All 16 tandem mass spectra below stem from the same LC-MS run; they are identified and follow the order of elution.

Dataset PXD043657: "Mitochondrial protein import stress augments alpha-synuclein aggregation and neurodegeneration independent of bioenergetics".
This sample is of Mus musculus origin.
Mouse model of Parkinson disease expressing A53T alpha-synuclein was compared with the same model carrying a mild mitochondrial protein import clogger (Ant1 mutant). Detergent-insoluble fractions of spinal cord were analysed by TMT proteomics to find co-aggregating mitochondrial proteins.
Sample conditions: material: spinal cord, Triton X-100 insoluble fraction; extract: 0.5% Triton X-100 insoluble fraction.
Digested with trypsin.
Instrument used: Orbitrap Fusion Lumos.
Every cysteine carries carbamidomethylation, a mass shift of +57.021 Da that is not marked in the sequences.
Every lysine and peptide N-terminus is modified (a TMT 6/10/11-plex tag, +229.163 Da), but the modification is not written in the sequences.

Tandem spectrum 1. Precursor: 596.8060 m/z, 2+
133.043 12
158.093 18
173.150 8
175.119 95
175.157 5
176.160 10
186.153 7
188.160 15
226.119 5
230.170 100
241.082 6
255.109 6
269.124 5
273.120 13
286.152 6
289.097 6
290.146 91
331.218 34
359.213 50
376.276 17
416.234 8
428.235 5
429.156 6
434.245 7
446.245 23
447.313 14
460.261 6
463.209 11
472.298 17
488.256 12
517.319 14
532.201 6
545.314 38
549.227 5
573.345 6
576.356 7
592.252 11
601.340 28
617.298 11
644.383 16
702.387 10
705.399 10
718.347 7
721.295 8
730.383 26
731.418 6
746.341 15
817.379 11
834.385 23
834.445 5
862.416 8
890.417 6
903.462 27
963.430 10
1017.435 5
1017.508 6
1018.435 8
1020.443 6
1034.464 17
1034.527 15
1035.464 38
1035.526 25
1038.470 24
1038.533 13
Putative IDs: {"ESVVSGDDR": "99%"}
Assigned peaks: {"158.093": "y1-NH3", "175.119": "y1", "230.170": "cleaved tag", "273.120": "y2-NH3", "290.146": "y2", "331.218": "a1", "359.213": "b1", "428.235": "b2-H2O", "446.245": "b2", "517.319": "a3", "532.201": "y5-NH3", "545.314": "b3", "549.227": "y5", "644.383": "b4", "731.418": "b5", "903.462": "b7"}

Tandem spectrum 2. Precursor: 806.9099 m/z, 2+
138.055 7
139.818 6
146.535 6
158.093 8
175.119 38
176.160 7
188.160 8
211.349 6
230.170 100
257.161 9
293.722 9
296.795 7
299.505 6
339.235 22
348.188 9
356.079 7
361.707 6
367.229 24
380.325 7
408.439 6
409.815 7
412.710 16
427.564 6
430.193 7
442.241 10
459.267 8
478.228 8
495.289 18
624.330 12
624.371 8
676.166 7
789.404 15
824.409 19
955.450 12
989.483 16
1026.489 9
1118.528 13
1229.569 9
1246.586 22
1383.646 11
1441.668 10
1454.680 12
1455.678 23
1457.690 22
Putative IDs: {"HQEAEMAQNAVR": "99%"}
Assigned peaks: {"158.093": "y1-NH3", "175.119": "y1", "230.170": "cleaved tag", "257.161": "y2-NH3", "339.235": "a1", "367.229": "b1", "442.241": "y4-NH3", "459.267": "y4", "478.228": "b6^2", "495.289": "b2", "624.330": "b3", "789.404": "y7", "824.409": "b5", "955.450": "b6", "989.483": "y9", "1026.489": "b7", "1118.528": "y10", "1229.569": "y11-NH3", "1246.586": "y11"}

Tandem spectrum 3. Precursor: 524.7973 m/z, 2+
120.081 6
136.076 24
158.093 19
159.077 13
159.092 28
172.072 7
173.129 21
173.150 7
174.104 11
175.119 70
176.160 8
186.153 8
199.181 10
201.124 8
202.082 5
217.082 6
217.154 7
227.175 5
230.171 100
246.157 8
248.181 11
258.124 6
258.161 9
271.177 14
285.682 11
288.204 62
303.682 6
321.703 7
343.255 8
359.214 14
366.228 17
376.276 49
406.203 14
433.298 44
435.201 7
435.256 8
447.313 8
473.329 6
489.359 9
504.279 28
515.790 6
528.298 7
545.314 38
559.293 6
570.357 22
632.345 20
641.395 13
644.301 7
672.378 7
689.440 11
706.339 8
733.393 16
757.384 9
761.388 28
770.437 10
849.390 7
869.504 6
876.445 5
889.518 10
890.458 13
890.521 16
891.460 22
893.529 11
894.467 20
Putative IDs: {"LSDSEIR": "90%"}
Assigned peaks: {"158.093": "y1-NH3", "175.119": "y1", "230.171": "cleaved tag", "271.177": "y2-NH3", "288.204": "y2", "343.255": "b1", "504.279": "y4", "515.790": "p-H2O^2", "545.314": "b3", "632.345": "b4", "706.339": "y6", "733.393": "a5", "761.388": "b5"}

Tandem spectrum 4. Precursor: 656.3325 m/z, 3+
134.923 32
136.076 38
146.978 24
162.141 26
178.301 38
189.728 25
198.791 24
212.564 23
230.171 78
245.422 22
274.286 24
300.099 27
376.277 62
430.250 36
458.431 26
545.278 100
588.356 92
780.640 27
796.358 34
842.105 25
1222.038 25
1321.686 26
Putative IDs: {"AEDAREEGYEPDK": "90%"}
Assigned peaks: {"136.076": "immonium Y", "230.171": "cleaved tag", "376.277": "y1", "430.250": "b2", "545.278": "b3", "588.356": "y3", "796.358": "b12^2"}

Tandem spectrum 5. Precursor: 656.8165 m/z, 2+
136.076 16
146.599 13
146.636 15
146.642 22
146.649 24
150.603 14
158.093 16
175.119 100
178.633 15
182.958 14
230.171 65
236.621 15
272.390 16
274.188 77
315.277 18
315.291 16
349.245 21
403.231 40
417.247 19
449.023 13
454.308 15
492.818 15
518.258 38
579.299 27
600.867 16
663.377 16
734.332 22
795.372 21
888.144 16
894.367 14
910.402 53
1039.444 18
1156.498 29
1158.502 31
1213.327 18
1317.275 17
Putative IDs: {"FSDTDDEVR": "99%"}
Assigned peaks: {"158.093": "y1-NH3", "175.119": "y1", "230.171": "cleaved tag", "274.188": "y2", "349.245": "a1", "403.231": "y3", "518.258": "y4", "579.299": "b3", "734.332": "y6", "795.372": "b5", "910.402": "b6", "1039.444": "b7"}

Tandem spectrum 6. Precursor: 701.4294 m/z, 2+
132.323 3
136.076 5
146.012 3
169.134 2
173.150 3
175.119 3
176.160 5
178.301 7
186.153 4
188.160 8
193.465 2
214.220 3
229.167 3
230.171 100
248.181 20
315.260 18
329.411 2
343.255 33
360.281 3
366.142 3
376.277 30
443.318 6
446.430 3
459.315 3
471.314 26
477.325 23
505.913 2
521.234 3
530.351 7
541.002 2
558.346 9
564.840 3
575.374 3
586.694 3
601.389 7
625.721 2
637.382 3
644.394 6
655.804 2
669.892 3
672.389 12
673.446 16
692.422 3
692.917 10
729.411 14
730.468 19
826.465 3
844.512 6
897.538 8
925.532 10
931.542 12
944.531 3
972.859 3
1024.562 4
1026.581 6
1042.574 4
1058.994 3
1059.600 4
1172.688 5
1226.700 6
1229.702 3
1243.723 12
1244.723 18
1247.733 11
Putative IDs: {"LQSNGPVTK": "99%"}
Assigned peaks: {"230.171": "cleaved tag", "315.260": "a1", "343.255": "b1", "376.277": "y1", "443.318": "a2", "459.315": "y2-H2O", "471.314": "b2", "477.325": "y2", "530.351": "a3", "558.346": "b3", "644.394": "a4", "672.389": "b4", "673.446": "y4", "692.422": "p-H2O^2", "692.917": "p-NH3^2", "729.411": "b5", "730.468": "y5", "826.465": "b6", "844.512": "y6", "897.538": "a7", "925.532": "b7", "931.542": "y7", "1026.581": "b8", "1042.574": "y8-NH3", "1059.600": "y8"}

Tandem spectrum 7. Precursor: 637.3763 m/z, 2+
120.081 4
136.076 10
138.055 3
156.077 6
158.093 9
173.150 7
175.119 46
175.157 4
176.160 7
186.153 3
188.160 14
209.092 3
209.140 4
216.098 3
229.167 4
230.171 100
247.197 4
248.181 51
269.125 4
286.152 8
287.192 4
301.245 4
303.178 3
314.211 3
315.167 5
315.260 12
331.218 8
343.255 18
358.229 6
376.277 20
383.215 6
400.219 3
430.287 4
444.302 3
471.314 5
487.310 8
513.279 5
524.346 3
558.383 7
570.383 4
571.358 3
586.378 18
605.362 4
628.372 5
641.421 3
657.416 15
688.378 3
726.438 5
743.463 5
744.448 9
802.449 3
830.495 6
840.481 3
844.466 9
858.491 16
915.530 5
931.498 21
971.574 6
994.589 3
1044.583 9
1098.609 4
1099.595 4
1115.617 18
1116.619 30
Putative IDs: {"LSGVASNIQR": "99%"}
Assigned peaks: {"158.093": "y1-NH3", "175.119": "y1", "230.171": "cleaved tag", "286.152": "y2-NH3", "303.178": "y2", "315.167": "internal-SNI", "315.260": "a1", "343.255": "b1", "430.287": "b2", "487.310": "b3", "513.279": "y4-NH3", "558.383": "a4", "586.378": "b4", "628.372": "p-H2O^2", "657.416": "b5", "688.378": "y6", "726.438": "b6-H2O", "744.448": "b6", "830.495": "a7", "840.481": "b7-H2O", "844.466": "y8", "858.491": "b7", "931.498": "y9", "971.574": "b8"}

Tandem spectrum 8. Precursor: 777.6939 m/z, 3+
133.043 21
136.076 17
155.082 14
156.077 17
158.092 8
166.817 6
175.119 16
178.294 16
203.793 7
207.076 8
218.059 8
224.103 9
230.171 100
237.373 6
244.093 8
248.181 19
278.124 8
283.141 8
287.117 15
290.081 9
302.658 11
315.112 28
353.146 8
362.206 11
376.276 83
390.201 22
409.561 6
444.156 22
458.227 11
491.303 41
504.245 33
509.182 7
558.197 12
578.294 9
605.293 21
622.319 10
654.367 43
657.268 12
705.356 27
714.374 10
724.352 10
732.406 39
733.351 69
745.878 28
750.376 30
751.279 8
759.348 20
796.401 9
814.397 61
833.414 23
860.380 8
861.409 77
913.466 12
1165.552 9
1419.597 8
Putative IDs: {"CNTQQPGCENVCYDK": "99%"}
Assigned peaks: {"133.043": "immonium C(cam)", "136.076": "immonium Y", "155.082": "internal-PG", "218.059": "internal-GC", "230.171": "cleaved tag", "244.093": "internal-EN", "283.141": "internal-QPG", "290.081": "internal-CE", "315.112": "internal-PGC", "362.206": "a1", "376.276": "y1", "390.201": "b1", "444.156": "internal-PGCE", "491.303": "y2", "504.245": "b2", "558.197": "internal-PGCEN", "605.293": "b3", "654.367": "y3", "657.268": "internal-PGCENV", "705.356": "a4", "733.351": "b4", "814.397": "y4", "833.414": "a5", "861.409": "b5", "913.466": "y5"}

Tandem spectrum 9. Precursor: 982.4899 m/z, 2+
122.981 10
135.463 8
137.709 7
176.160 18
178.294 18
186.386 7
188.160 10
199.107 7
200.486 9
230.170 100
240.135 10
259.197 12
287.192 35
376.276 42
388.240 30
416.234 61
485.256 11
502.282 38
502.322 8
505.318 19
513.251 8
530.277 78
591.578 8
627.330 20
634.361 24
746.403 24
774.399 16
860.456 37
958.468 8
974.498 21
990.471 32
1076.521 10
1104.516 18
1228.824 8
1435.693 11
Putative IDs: {"GENPFTDNPEEEK": "99%"}
Assigned peaks: {"230.170": "cleaved tag", "259.197": "a1", "287.192": "b1", "376.276": "y1", "388.240": "a2", "416.234": "b2", "502.282": "a3", "505.318": "y2", "513.251": "b3-NH3", "530.277": "b3", "627.330": "b4", "634.361": "y3", "746.403": "a5", "774.399": "b5", "860.456": "y5", "974.498": "y6", "990.471": "b7", "1076.521": "a8", "1104.516": "b8"}

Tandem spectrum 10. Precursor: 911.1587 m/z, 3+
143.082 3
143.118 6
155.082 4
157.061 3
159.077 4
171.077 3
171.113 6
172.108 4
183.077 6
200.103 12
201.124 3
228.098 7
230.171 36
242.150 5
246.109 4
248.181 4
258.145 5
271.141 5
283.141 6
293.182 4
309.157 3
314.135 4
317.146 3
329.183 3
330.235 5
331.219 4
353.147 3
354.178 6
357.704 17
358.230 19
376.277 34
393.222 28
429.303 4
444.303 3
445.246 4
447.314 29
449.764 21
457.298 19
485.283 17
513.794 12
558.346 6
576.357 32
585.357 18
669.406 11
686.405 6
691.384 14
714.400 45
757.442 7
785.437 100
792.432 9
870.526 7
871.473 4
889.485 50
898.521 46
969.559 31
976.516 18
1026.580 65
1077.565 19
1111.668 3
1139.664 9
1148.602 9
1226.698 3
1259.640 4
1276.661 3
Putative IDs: {"QVQEAIAGISSAAQATSPTDEAK": "99%"}
Assigned peaks: {"143.082": "internal-AA", "143.118": "internal-GI-CO", "159.077": "internal-SA", "171.113": "internal-GI", "172.108": "internal-AQ-CO", "200.103": "internal-AQ", "201.124": "internal-IS", "228.098": "internal-SSA-H2O", "230.171": "cleaved tag", "242.150": "internal-IAG", "246.109": "internal-SSA", "258.145": "internal-GIS", "271.141": "internal-AAQ", "314.135": "internal-PTD", "317.146": "internal-SSAA", "329.183": "internal-AGIS", "330.235": "a1", "358.230": "b1", "376.277": "y1", "429.303": "a2", "445.246": "y6^2", "447.314": "y2", "457.298": "b2", "558.346": "y3-H2O", "576.357": "y3", "585.357": "b3", "686.405": "a4", "691.384": "y4", "714.400": "b4", "757.442": "a5", "785.437": "b5", "792.432": "y5", "870.526": "a6", "871.473": "y6-H2O", "889.485": "y6", "898.521": "b6", "969.559": "b7", "976.516": "y7", "1026.580": "b8", "1077.565": "y8", "1111.668": "a9", "1139.664": "b9", "1148.602": "y9", "1226.698": "b10", "1259.640": "y10-NH3", "1276.661": "y10"}

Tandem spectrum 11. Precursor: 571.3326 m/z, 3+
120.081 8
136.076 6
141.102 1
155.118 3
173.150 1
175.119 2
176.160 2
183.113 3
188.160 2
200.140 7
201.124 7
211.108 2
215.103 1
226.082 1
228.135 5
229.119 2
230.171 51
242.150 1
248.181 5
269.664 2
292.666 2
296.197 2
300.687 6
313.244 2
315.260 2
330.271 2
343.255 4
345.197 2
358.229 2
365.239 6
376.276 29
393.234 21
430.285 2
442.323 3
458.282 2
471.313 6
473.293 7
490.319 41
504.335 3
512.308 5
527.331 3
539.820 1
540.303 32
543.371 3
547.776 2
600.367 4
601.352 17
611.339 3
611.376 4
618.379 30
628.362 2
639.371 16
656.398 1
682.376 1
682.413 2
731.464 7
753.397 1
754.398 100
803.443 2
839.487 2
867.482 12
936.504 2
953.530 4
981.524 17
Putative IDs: {"YFVDINIQNK": "99%"}
Assigned peaks: {"120.081": "immonium F", "136.076": "immonium Y", "200.140": "internal-IN-CO", "201.124": "internal-DI-CO", "215.103": "internal-VD", "228.135": "internal-IN", "229.119": "internal-DI", "230.171": "cleaved tag", "242.150": "internal-IQ", "365.239": "a1", "376.276": "y1", "393.234": "b1", "473.293": "y2-NH3", "490.319": "y2", "512.308": "a2", "540.303": "b2", "600.367": "y3-H2O", "601.352": "y3-NH3", "611.376": "a3", "618.379": "y3", "639.371": "b3", "731.464": "y4", "754.398": "b4", "839.487": "a5", "867.482": "b5", "953.530": "a6", "981.524": "b6"}

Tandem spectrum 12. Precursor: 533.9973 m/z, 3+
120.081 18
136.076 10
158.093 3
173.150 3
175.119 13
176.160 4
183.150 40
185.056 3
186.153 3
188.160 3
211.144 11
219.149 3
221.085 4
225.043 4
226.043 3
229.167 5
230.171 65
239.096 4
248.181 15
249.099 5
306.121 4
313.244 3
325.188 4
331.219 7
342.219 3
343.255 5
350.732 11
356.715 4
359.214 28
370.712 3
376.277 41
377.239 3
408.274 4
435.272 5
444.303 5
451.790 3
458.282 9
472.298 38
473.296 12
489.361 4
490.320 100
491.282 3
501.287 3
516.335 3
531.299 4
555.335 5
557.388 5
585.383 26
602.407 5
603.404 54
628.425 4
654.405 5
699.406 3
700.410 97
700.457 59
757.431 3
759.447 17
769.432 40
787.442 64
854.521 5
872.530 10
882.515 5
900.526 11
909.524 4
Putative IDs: {"ELLDSLPLNK": "99%"}
Assigned peaks: {"183.150": "internal-LP-CO", "211.144": "internal-LP", "230.171": "cleaved tag", "325.188": "internal-PLN", "331.219": "a1", "342.219": "y4-NH3^2", "350.732": "y4^2", "359.214": "b1", "376.277": "y1", "444.303": "a2", "472.298": "b2", "473.296": "y2-NH3", "490.320": "y2", "557.388": "a3", "585.383": "b3", "603.404": "y3", "700.410": "b4", "700.457": "y4", "759.447": "a5", "769.432": "b5-H2O", "787.442": "b5", "872.530": "a6", "882.515": "b6-H2O", "900.526": "b6"}

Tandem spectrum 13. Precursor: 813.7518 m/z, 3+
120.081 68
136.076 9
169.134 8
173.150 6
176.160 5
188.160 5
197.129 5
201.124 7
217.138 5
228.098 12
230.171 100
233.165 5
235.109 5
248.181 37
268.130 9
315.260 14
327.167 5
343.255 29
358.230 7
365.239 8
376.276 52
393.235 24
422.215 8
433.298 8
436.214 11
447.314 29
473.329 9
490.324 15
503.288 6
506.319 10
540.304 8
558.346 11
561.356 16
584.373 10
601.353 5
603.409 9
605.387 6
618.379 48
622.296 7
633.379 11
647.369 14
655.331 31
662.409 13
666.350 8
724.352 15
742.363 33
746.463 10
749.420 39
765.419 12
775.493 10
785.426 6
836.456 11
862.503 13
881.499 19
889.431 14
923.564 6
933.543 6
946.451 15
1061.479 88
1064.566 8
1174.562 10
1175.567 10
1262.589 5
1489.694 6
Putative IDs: {"YFDSFGDLSSASAIMGNAK": "99%"}
Assigned peaks: {"120.081": "immonium F", "136.076": "immonium Y", "201.124": "internal-LS", "230.171": "cleaved tag", "235.109": "internal-SF", "365.239": "a1", "376.276": "y1", "393.235": "b1", "447.314": "y2", "540.304": "b2", "561.356": "y3", "601.353": "y4-NH3", "618.379": "y4", "655.331": "b3", "724.352": "b4-H2O", "742.363": "b4", "749.420": "y5", "862.503": "y6", "889.431": "b5", "933.543": "y7", "946.451": "b6", "1061.479": "b7", "1174.562": "b8", "1175.567": "b8 13C"}

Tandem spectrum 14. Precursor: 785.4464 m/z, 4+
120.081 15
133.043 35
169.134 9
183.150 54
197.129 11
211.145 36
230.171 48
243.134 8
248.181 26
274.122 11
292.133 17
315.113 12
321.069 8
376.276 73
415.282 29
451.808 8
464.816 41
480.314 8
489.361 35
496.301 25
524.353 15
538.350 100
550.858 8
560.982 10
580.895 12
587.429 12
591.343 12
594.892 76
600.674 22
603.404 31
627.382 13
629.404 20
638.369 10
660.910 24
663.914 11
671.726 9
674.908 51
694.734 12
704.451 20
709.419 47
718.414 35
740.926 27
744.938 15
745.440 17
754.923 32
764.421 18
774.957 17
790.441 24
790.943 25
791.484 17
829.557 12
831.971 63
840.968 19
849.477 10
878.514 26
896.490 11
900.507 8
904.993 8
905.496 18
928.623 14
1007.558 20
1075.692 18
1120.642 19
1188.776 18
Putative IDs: {"KLEVFLCCATQPIIESSTNIK": "99%"}
Assigned peaks: {"120.081": "immonium F", "133.043": "immonium C(cam)", "183.150": "internal-PI-CO", "211.145": "internal-PI", "230.171": "cleaved tag", "243.134": "internal-LE", "274.122": "internal-LC", "321.069": "internal-CC", "376.276": "y1", "415.282": "b3^2", "464.816": "b4^2", "489.361": "y2", "538.350": "b5^2", "587.429": "b1", "594.892": "b6^2", "603.404": "y3", "674.908": "b7^2", "704.451": "y4", "754.923": "b8^2", "790.441": "b9^2", "790.943": "b9^2 13C", "791.484": "y5", "829.557": "b3", "840.968": "b10^2", "878.514": "y6", "896.490": "b11-NH3^2", "904.993": "b11^2", "928.623": "b4", "1007.558": "y7", "1075.692": "b5", "1120.642": "y8", "1188.776": "b6"}

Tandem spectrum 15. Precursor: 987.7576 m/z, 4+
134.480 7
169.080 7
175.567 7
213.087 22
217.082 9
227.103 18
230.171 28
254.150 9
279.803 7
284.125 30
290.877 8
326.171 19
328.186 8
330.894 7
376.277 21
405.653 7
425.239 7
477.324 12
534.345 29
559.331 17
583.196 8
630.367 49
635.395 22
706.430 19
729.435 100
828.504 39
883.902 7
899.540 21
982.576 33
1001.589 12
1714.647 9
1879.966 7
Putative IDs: {"VTEAVVATMPEGLTPDLVQEACESELNEATGTK": "90%"}
Assigned peaks: {"213.087": "internal-PD", "217.082": "internal-ES", "227.103": "internal-PE", "230.171": "cleaved tag", "284.125": "internal-PEG", "326.171": "internal-PDL", "328.186": "internal-DLV", "376.277": "y1", "425.239": "internal-PDLV", "477.324": "y2", "534.345": "y3", "559.331": "b3", "630.367": "b4", "635.395": "y4", "706.430": "y5", "729.435": "b5", "828.504": "b6", "899.540": "b7", "982.576": "b8-H2O"}

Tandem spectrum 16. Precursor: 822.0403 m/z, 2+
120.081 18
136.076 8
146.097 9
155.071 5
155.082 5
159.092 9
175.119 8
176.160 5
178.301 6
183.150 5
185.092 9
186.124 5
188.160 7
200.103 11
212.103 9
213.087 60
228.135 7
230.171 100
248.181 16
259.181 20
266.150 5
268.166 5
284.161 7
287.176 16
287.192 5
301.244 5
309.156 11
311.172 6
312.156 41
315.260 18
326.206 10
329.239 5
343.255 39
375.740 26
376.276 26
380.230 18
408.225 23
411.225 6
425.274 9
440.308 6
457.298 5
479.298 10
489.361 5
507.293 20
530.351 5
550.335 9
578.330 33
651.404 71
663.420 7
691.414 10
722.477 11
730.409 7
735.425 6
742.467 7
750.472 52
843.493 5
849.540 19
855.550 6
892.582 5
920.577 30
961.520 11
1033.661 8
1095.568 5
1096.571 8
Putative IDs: {"VGATLALLWLK": "90%"}
Assigned peaks: {"159.092": "immonium W", "230.171": "cleaved tag", "301.244": "a1", "329.239": "b1", "376.276": "y1", "457.298": "b3", "489.361": "y2", "742.467": "b6", "855.550": "b7"}